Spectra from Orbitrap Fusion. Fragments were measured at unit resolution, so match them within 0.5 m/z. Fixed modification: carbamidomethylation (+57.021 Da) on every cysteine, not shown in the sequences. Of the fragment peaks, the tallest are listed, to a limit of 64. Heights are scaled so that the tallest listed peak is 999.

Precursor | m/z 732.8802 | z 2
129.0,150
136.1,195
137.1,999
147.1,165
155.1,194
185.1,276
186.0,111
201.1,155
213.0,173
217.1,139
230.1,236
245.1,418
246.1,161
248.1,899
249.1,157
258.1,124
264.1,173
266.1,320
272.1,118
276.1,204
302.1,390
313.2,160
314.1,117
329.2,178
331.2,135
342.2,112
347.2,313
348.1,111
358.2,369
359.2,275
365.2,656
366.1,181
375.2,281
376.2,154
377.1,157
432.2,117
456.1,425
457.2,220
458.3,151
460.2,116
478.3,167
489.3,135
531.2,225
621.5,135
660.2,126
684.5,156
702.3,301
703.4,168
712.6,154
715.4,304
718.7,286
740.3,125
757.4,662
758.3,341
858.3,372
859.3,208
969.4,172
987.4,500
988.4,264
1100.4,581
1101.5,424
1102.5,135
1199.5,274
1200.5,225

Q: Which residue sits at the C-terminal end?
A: Lysine, i.e. K.

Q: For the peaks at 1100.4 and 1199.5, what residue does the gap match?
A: The spacing of 99.1 matches valine (V), whose residue mass is 99.1.

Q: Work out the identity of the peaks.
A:
155.1,y1
302.1,y2
531.2,y4
660.2,y5
757.4,y6
858.3,y7
987.4,y8
1100.4,y9
1199.5,y10
266.1,b2
365.2,b3
478.3,b4
137.1,y1-18
740.3,y6-17
969.4,y8-18
248.1,b2-18
347.2,b3-18
460.2,b4-18
366.1,b3 isotope
758.3,y6 isotope
859.3,y7 isotope
988.4,y8 isotope
1101.5,y9 isotope
1200.5,y10 isotope

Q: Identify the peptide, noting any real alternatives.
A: EK[Label:13C(6)15N(2)]VIETPENDFK[Label:13C(6)15N(2)]
Reliability: 0.99

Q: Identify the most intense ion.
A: Ion y1-18 is the peak at m/z 137.1: the last residue (K), charge 1+ after loss of water.